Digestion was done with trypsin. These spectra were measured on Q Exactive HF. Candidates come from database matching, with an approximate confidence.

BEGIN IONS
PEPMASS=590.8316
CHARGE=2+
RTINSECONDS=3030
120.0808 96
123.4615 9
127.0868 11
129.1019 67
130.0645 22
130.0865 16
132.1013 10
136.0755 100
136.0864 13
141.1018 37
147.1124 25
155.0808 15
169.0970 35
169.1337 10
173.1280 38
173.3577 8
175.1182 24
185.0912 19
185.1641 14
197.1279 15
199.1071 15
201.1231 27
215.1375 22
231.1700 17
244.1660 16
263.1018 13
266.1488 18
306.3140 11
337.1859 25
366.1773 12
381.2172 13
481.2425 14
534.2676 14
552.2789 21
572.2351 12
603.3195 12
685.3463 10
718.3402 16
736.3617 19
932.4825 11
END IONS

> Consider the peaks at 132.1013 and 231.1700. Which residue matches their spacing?
Measured gap 99.0687 versus residue mass 99.0684: a match to valine (V).

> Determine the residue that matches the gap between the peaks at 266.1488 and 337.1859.
The match is alanine (A): gap 71.0371, residue mass 71.0371.

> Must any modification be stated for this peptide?
No, none to report.

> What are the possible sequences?
#1 APPAAGSPSLTVL | almost certain

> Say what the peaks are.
[(132.10, "y1"), (231.17, "y2"), (169.10, "b2"), (266.15, "b3"), (337.19, "b4"), (552.28, "b7"), (736.36, "b9"), (534.27, "b7-H2O"), (932.48, "b11-H2O"), (141.10, "a2"), (481.24, "int PPAAGS")]

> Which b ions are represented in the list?
b2, b3, b4, b7 and b9.

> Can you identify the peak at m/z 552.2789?
The identity of the m/z 552.2789 peak is b7: the first 7 residues (APPAAGS), charge 1+.

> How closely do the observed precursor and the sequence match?
The theoretical value, m/z 590.8322, yields a relative error of -1.1 ppm.

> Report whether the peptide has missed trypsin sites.
No missed sites.